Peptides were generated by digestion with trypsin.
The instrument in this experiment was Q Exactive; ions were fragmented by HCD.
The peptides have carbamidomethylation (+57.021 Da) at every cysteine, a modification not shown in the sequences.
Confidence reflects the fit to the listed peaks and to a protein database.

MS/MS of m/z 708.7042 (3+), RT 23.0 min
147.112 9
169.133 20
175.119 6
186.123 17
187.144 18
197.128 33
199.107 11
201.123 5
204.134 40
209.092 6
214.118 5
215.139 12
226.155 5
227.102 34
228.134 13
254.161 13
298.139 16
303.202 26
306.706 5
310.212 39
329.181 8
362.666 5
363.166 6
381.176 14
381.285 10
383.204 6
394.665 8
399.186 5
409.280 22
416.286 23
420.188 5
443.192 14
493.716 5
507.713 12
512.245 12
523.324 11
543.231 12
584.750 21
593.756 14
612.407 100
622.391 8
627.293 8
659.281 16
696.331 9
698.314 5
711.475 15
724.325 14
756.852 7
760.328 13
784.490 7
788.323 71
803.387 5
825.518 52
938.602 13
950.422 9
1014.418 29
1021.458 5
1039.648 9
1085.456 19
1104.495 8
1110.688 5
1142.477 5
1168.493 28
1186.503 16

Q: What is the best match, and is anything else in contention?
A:
1. RPEEM(ox)EPEATINVPVLVGK	almost certain

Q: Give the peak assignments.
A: 147.112 -> y1, 204.134 -> y2, 303.202 -> y3, 416.286 -> y4, 612.407 -> y6, 306.706 -> y6++, 711.475 -> y7, 825.518 -> y8, 938.602 -> y9, 1039.648 -> y10, 1110.688 -> y11, 254.161 -> b2, 383.204 -> b3, 512.245 -> b4, 659.281 -> b5, 788.323 -> b6, 394.665 -> b6++, 443.192 -> b7++, 1014.418 -> b8, 507.713 -> b8++, 1085.456 -> b9, 543.231 -> b9++, 1186.503 -> b10, 593.756 -> b10++, 756.852 -> b13++, 186.123 -> y2-H2O, 724.325 -> b6-CH4SO, 950.422 -> b8-CH4SO, 1021.458 -> b9-CH4SO, 1168.493 -> b10-H2O, 584.750 -> b10-H2O++, 698.314 -> b12-H2O++, 760.328 -> a6, 169.133 -> internal-VP-CO, 187.144 -> internal-TI-CO, 197.128 -> internal-VP, 199.107 -> internal-PE-CO, 209.092 -> internal-PE-H2O, 214.118 -> internal-NV, 215.139 -> internal-TI, 227.102 -> internal-PE, 228.134 -> internal-IN, 298.139 -> internal-PEA, 310.212 -> internal-PVL, 329.181 -> internal-TIN, 399.186 -> internal-PEAT, 409.280 -> internal-VPVL

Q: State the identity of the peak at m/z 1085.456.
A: m/z 1085.456, ion b9, the first 9 residues (RPEEMEPEA), charge 1+.

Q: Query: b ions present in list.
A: b2, b3, b4, b5, b6, b7, b8, b9, b10 and b13.

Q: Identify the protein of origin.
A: UDP-galactopyranose mutase (glf, B5Y7Q4, Coprothermobacter proteolyticus), residues 164 to 182.